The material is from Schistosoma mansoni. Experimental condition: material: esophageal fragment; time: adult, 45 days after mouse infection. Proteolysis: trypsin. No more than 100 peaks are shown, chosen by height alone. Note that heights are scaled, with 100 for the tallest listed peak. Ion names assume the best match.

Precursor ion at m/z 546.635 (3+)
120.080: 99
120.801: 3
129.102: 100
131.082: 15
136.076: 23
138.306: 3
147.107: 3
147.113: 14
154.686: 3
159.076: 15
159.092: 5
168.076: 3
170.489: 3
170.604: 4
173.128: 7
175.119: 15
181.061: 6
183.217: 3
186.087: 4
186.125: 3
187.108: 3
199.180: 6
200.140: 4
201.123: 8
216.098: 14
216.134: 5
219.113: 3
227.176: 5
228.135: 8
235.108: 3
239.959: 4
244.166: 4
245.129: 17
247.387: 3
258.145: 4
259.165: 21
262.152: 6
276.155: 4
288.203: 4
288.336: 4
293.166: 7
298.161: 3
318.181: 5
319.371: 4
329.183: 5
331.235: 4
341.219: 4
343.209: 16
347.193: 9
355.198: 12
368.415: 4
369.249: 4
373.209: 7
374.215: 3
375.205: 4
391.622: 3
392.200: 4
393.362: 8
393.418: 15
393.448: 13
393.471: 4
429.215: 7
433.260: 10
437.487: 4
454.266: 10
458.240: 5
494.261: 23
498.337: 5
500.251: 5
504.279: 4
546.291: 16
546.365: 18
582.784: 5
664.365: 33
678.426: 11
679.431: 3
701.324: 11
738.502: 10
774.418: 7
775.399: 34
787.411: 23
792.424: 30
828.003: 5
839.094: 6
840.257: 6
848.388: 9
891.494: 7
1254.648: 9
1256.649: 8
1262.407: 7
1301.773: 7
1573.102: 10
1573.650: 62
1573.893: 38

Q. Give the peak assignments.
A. 147.11 y1, 276.16 y2, 347.19 y3, 494.26 y4, 664.37 y6, 792.42 y7, 891.49 y8, 159.08 b2, 373.21 b4, 129.10 y1-H2O, 258.15 y2-H2O, 329.18 y3-H2O, 774.42 y7-H2O, 775.40 y7-NH3, 355.20 b4-H2O, 454.27 b5-H2O, 131.08 a2, 244.17 a3, 318.18 int GIF, 375.21 int VQF, 120.08 imm. F, 374.22 b4 iso1

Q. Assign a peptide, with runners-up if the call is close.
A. SALTVQFVQGIFAEK (0.99)

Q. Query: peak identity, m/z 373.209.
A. That's b4 at m/z 373.209, in other words the first 4 residues (SALT), charge 1+.